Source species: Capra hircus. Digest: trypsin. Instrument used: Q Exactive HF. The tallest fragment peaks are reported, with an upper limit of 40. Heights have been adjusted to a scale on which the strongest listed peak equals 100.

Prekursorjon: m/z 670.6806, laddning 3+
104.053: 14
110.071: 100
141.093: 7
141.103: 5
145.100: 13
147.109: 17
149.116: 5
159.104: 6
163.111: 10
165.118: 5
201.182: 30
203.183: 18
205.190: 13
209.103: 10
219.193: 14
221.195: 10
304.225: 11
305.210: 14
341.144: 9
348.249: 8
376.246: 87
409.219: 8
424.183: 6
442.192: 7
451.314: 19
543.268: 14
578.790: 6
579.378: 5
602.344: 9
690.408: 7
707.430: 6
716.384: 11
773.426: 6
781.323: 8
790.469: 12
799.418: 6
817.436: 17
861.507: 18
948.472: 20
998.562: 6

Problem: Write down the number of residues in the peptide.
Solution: 12 residues in total.

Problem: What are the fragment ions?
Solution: y1 +K[iTRAQ8plex] at 451.31, y2 +Q at 579.38, y3 +Q at 707.43, b1 +[iTRAQ8plex]-A at 376.25, b3 +PE at 602.34, b4 +N at 716.38, b5 +T at 817.44, b6 +M at 948.47, b7^2 +H at 543.27, b8^2 +A at 578.79, y3-17 at 690.41, y4-64 at 790.47, y5-64 at 861.51, y6-64 at 998.56, b5-18 at 799.42, a1 at 348.25, int HA at 209.10, int PEN at 341.14, int PENT at 442.19, M immonium at 104.05, H immonium at 110.07, tag ion at 305.21

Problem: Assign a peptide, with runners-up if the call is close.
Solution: [iTRAQ8plex]-APENTMHAM[Oxidation]QQK[iTRAQ8plex] (99%)